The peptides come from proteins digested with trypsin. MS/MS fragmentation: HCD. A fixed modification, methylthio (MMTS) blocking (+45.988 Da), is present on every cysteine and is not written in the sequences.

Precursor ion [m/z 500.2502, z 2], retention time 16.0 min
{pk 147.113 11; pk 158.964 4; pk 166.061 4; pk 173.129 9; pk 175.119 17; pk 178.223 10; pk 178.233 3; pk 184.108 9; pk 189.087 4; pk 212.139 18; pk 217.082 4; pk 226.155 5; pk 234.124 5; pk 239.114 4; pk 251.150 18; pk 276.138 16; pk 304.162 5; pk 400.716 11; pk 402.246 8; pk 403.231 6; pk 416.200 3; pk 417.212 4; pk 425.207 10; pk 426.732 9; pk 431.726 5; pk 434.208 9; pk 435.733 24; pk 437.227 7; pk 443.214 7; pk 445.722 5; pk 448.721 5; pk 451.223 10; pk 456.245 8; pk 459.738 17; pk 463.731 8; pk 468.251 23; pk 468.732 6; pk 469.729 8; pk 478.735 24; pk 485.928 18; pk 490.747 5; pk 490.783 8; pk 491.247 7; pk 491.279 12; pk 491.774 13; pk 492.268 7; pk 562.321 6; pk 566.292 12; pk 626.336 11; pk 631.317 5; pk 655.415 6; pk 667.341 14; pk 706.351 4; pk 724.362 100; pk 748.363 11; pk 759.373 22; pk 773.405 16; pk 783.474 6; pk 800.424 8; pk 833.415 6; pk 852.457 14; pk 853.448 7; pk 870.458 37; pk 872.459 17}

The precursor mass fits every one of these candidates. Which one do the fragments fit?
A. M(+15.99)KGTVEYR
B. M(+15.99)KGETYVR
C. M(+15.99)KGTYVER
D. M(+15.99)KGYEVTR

Answer: C
Looking at matched b and y ions, we get 8 for A, 6 for B, 10 for C and 6 for D.

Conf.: near certain
Annotation:
175.119  y1
212.139  b2-64
276.138  b2
304.162  y2
403.231  y3
416.200  b4-18
426.732  y7(2+)
434.208  b4
468.251  precursor-64(2+)
491.247  precursor-18(2+)
566.292  y4
667.341  y5
706.351  y6-18
724.362  y6
852.457  y7
Likely interfering peptide: KIQNDAGVR (2+), giving y4 402.246, y6 631.317, y7 759.373, y8 872.459